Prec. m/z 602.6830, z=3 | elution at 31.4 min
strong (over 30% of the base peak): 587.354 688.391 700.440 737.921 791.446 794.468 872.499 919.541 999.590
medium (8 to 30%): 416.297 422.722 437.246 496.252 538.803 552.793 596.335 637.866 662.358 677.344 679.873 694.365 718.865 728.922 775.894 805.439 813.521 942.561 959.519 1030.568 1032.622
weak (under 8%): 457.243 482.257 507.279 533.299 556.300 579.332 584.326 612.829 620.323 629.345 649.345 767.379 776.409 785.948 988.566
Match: AFLVTNQLKPYDKLR (prob. 0.99)
Modifications: none | Elemental formula: C84H136N22O22 | Precursor error: +4.0 ppm | Bonds covered: 8 of 14 | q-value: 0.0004 | Neutral mass: 1805.027 Da | Order taken from the database: A1-F2, N6-Q7, P10-D12, K13-R15
Marked peaks: 416.297 = y3, 457.243 = internal TNQL, 637.866 = y10++, 679.873 = y11-NH3++, 688.391 = y11++, 728.922 = y12-H2O++, 737.921 = y12++, 785.948 = y13-NH3++, 791.446 = y6, 794.468 = y13++, 919.541 = y7, 1032.622 = y8

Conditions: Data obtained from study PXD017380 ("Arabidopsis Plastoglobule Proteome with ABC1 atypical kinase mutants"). The biological material was derived from Arabidopsis thaliana. Conditions of this sample: strain: Col-0; time: 2.5 weeks growth; medium: soil, 16 hour photoperiod. Digestion was done with trypsin. Mass spectrometer: Q Exactive.